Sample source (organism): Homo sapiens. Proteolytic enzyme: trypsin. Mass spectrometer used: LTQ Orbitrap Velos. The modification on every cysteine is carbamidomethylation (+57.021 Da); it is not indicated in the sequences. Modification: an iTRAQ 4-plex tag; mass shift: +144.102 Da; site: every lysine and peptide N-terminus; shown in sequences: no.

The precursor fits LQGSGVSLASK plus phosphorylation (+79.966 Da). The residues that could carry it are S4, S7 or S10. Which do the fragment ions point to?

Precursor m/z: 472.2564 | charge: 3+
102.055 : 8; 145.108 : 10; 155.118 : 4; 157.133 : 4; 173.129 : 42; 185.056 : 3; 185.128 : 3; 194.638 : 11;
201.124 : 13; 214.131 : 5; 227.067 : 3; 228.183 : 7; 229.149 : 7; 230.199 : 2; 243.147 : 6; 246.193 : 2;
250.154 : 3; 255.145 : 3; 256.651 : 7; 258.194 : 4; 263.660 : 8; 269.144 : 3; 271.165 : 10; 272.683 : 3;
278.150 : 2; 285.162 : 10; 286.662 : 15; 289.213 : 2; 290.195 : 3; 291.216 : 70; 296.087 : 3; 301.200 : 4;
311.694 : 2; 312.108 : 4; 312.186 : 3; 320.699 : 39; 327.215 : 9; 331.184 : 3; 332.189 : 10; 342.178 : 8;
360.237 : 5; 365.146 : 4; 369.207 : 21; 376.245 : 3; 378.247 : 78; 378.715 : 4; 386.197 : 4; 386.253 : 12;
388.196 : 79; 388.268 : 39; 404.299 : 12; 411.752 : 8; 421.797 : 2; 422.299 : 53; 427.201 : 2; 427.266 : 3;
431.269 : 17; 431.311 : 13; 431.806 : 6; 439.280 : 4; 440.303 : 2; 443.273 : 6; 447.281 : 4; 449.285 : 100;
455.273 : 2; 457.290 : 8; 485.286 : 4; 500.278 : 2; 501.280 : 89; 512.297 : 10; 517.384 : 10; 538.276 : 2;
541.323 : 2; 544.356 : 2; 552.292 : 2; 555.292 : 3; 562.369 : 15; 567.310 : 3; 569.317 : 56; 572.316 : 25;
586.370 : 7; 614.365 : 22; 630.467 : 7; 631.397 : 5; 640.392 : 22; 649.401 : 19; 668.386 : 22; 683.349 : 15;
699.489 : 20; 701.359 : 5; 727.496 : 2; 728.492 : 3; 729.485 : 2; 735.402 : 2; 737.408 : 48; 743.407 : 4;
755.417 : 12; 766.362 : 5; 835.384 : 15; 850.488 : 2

Take y5 at 649.401 and b6 at 766.362: this evidence fits S4 and not S7. A modification at S4 accounts for y2 at 378.247, y3 at 449.285 and y5 at 649.401, whereas one at S10 does not. Site = S4; peptide = LQGS(+79.97)GVSLASK.

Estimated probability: 99%
Ion assignments: a1 (230.199); b1 (258.194); y4-H2O++ (272.683); y1 (291.216); y2-H2O (360.237); y2 (378.247); b2 (386.253); b3 (443.273); y3 (449.285); b4-H3PO4 (512.297); y4-H2O (544.356); y4 (562.369); b5-H3PO4 (569.317); y5-H2O (631.397); y5 (649.401); b6-H3PO4 (668.386); b7-H3PO4 (755.417); b6 (766.362); b7-H2O (835.384)